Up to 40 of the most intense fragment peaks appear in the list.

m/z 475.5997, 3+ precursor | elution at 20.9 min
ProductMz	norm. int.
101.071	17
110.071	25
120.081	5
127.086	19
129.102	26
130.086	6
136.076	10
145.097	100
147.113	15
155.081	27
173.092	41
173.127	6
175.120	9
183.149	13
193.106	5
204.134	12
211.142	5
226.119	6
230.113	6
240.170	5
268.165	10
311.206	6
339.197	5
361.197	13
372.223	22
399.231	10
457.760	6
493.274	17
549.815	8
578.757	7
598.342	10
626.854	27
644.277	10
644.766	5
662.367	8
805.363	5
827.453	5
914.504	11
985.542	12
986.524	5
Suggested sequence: TAGPIASAQKQPAGK (99%)
Modified residues: none | Chemical formula: C61H105N19O20 | Precursor error: -0.7 ppm | Share of listed intensity explained: 74% | Cleavages seen: 9 of 14 | Species: Homo sapiens | Observed mass: 1423.777 Da | Residues whose order the peaks leave open: S7-Q11, P12-A13
Annotation:
- immonium Q, 101.071
- y1-H2O, 129.102
- y1-NH3, 130.086
- a2, 145.097
- y1, 147.113
- b2-H2O, 155.081
- b2, 173.092
- int PI-CO, 183.149
- y2, 204.134
- int PI, 211.142
- int QP, 226.119
- b3, 230.113
- int GPI, 268.165
- y4, 372.223
- y12 3+, 399.231
- y9 2+, 457.760
- y10 2+, 493.274
- y11 2+, 549.815
- y12 2+, 598.342
- y13 2+, 626.854
- y14 2+, 662.367
- y9, 914.504
- y10, 985.542

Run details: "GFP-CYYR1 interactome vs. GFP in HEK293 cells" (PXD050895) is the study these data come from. The sample derives from Homo sapiens. Recorded for this sample: strain: HEK293; material: cell lysate; extract: GFP-Trap affinity pull-down. Proteolysis was carried out with trypsin. How were the spectra acquired? On Q Exactive HF-X, using HCD.